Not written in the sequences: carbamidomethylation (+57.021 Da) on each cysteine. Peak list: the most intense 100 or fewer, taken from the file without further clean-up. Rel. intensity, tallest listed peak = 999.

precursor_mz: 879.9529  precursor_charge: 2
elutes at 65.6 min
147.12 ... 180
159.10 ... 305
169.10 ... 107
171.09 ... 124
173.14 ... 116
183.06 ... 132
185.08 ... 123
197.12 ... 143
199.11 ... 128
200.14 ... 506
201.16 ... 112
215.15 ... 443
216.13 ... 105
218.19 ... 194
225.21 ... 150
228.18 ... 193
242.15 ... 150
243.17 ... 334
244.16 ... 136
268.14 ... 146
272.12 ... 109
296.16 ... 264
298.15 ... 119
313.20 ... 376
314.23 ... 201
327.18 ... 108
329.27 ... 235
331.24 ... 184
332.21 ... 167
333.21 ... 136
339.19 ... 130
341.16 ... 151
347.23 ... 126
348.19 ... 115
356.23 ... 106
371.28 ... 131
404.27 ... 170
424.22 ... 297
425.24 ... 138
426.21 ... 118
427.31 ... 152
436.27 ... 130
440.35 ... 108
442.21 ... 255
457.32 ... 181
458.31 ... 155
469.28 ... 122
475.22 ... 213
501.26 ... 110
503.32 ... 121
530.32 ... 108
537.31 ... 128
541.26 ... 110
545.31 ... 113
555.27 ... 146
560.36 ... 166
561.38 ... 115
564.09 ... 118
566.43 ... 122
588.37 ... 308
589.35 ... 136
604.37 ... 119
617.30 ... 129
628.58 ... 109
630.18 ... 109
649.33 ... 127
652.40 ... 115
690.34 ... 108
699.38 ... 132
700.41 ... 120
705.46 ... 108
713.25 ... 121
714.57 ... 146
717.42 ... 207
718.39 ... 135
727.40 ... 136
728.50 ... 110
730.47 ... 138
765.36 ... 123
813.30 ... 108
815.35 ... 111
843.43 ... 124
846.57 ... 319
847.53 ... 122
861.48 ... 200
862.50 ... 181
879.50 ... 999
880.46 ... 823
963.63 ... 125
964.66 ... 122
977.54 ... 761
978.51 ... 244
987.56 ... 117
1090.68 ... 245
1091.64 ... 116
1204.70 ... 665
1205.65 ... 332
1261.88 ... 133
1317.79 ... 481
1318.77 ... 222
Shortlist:
- ELAQLNIMEELQEAK 0.99
Mods: none
Formula: C75H127N19O27S
Bond coverage: 12 of 14
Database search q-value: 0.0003
Residues whose order the peaks leave open: E1-L2, A3-Q4
Matched peaks: 147.12 [y1], 200.14 [y2-H2O], 215.15 [a2], 218.19 [y2], 225.21 [b2-H2O], 243.17 [b2], 296.16 [b3-H2O], 347.23 [y3], 442.21 [b4], 457.32 [y4-H2O], 475.22 [y4], 537.31 [b5-H2O], 555.27 [b5], 588.37 [y5], 589.35 [y5 M+1], 652.40 [b6-NH3], 699.38 [y6-H2O], 717.42 [y6], 765.36 [b7-NH3], 846.57 [y7], 847.53 [y7 M+1], 977.54 [y8], 978.51 [y8 M+1], 1090.68 [y9], 1091.64 [y9 M+1], 1204.70 [y10], 1205.65 [y10 M+1], 1317.79 [y11], 1318.77 [y11 M+1]

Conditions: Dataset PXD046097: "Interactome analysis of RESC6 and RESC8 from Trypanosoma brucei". The sample comes from Trypanosoma brucei. Enzyme used for proteolysis: trypsin. The mass spectrometer used was Orbitrap Fusion Lumos, with HCD as the fragmentation method. Fragment m/z values are accurate only to about 0.5.